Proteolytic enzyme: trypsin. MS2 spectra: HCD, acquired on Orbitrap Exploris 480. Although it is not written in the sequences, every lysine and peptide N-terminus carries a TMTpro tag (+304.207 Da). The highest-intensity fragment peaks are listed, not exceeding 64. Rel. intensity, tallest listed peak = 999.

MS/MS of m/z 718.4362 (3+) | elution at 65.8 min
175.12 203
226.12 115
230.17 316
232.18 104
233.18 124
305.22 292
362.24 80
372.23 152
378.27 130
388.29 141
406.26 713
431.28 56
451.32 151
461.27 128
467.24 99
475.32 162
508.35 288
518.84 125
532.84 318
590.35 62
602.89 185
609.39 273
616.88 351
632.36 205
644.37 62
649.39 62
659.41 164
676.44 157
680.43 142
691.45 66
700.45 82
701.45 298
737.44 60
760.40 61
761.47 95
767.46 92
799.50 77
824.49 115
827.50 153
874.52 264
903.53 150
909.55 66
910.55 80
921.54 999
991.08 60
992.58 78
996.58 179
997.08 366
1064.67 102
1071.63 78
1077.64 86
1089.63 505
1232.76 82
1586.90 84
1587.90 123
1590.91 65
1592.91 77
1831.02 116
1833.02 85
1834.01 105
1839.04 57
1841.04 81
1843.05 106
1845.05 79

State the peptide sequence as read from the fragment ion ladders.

The precursor sits at m/z 718.4362 with charge 3+, so the neutral mass is 2152.287 Da.

Reading from the C-terminal end, the y series starts at water plus a proton (19.018):
y1 451.32: +432.30 = K(+304.21)
y2 508.35: +57.03 = G
y3 609.39: +101.04 = T
y4 680.43: +71.04 = A
y5 767.46: +87.03 = S
y6 824.49: +57.03 = G
y7 921.54: +97.05 = P
y8 992.58: +71.04 = A
y9 1089.63: +97.05 = P
Final y -> MH+: 1063.66 = an unassigned stretch

b series, N-terminal residue first, counted from a proton (1.007):
b1 406.26: +405.25 = T with the terminal +304.21
b3 632.36: +226.10 = a gap consistent with E + P
b4 1064.67: +432.31 = K(+304.21)
b6 1232.76: +168.09 = a gap consistent with A + P

Putting the steps together: T[226.10]KPAPGSATGK. This is not a full sequence.

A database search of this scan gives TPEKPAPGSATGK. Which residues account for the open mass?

Gap 226.10 -> PE (226.095)
Calculated mass 2152.267 Da; observed 2152.287 Da.

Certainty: 99%
Peak assignments: 921.54 is y7, 406.26 is b1, 1089.63 is y9, 616.88 is b6^2, 532.84 is b4^2, 305.22 is tag ion, 508.35 is y2, 609.39 is y3, 874.52 is y12^2, 632.36 is b3, 659.41 is int PEK, 475.32 is a2, 827.50 is int PEKPA, 451.32 is y1, 903.53 is y7-H2O, 680.43 is y4, 378.27 is a1, 461.27 is y7^2, 824.49 is y6, 226.12 is int APG, 1064.67 is b4, 761.47 is y10^2, 767.46 is y5, 1232.76 is b6, 992.58 is y8, 1071.63 is y9-H2O, 737.44 is b9^2